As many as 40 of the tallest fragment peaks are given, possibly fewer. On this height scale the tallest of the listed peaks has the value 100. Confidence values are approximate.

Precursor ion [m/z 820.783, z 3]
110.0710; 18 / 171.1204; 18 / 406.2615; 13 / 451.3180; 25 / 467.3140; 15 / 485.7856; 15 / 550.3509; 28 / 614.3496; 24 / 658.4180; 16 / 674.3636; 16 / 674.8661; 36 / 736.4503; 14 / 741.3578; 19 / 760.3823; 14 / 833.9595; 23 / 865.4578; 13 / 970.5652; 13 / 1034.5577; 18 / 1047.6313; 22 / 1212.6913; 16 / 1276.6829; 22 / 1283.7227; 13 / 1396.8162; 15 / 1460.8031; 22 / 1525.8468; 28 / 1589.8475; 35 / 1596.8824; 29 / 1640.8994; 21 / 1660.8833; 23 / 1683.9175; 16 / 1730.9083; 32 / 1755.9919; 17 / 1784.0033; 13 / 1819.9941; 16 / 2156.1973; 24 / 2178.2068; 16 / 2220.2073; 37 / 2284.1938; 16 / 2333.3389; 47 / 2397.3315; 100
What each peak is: 451.3180 = y1 +K(+304.21) | 614.3496 = y2 +M(+31.99) | 406.2615 = b1 +(+304.21)-T | 1034.5577 = b6 | 1276.6829 = b8 +IE | 674.3636 = b9^2+ +A | 1460.8031 = b10 +I | 1589.8475 = b11 +E | 1660.8833 = b12 +A | 658.4180 = b3-NH3 | 970.5652 = b6-CH4SO | 1212.6913 = b8-CH4SO | 1283.7227 = b9-CH4SO | 1525.8468 = b11-CH4SO | 1596.8824 = b12-CH4SO | 1683.9175 = b13-CH4SO | 865.4578 = b13-H2O^2+
Sequences that fit:
* (+304.21)-TIRPM(+15.99)DIEAIEASVM(+31.99)K(+304.21) [more likely than not]
* (+304.21)-TIRP(+15.99)MDIEAIEASVM(+31.99)K(+304.21) [less likely]
From protein: Pyruvate dehydrogenase E1 component subunit beta, mitochondrial (Pdhb, Q9D051)
Residues: 270-285
Organism: Mus musculus
Precursor neutral mass: 2459.327 Da

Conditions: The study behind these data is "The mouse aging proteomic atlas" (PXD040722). Sample origin: Mus musculus. Conditions of this sample: strain: C57BL/6J; genotype: wild type; mixed in run: ages 6, 15, 24 and 30 months. Cleaved with trypsin. Spectrometer: Orbitrap Fusion Lumos.